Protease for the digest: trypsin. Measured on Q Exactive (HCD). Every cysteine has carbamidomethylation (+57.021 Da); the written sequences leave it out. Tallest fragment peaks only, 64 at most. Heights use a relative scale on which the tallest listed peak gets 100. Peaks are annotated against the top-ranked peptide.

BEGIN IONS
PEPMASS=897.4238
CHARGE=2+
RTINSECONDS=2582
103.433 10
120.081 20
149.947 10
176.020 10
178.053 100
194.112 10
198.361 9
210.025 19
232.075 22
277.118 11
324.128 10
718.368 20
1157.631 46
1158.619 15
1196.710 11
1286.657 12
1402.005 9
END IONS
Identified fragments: y6+ = 718.368 | y10+ = 1157.631 | y11+ +E = 1286.657 | b2+ +AC = 232.075 | imm F = 120.081
Proposed sequence: ACFEEPTLQSNELQK (90%)
Modifications: only the fixed ones | Elemental formula: C76H120N20O28S | Calculated monoisotopic mass: 1792.8302 Da | Share of listed intensity explained: 35% | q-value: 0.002 | Observed mass: 1792.833 Da | Residues whose order the peaks leave open: A1-C2, F3-E4, P6-Q9, S10-K15